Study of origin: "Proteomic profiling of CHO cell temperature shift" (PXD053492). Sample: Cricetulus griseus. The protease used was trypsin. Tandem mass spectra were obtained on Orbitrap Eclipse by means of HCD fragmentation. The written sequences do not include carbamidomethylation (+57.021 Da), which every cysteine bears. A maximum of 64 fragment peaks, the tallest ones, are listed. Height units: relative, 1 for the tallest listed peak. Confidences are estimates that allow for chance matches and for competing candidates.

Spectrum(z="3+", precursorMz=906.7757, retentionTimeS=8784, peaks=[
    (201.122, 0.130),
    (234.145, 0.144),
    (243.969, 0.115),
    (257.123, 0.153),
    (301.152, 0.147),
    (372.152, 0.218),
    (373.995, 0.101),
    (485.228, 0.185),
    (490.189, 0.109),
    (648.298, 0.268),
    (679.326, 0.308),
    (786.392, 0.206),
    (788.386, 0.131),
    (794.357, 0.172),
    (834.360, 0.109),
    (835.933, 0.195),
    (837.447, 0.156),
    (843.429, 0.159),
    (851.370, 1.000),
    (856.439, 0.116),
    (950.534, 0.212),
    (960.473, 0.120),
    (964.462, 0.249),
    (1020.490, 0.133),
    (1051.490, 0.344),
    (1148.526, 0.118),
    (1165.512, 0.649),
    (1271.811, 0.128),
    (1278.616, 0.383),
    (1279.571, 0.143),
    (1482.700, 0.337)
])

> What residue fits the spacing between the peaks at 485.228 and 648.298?
The separation is 163.070, consistent with tyrosine (Y) at residue mass 163.063.

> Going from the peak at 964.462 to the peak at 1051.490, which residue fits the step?
Taking the difference yields 87.028, in agreement with serine (S), residue mass 87.032.

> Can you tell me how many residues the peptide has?
25 residues long.

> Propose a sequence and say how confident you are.
  NAADLYFSLLQGFINSLGDSTQESK	99%

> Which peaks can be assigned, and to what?
234.145 y(2); 679.326 y(6); 794.357 y(7); 851.370 y(8); 964.462 y(9); 1051.490 y(10); 1278.616 y(12); 1482.700 y(14); 257.123 b(3); 372.152 b(4); 485.228 b(5); 648.298 b(6); 834.360 y(8)-17; 201.122 int SL

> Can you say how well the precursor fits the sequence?
Theoretical m/z 906.7801; mass error -4.8 ppm.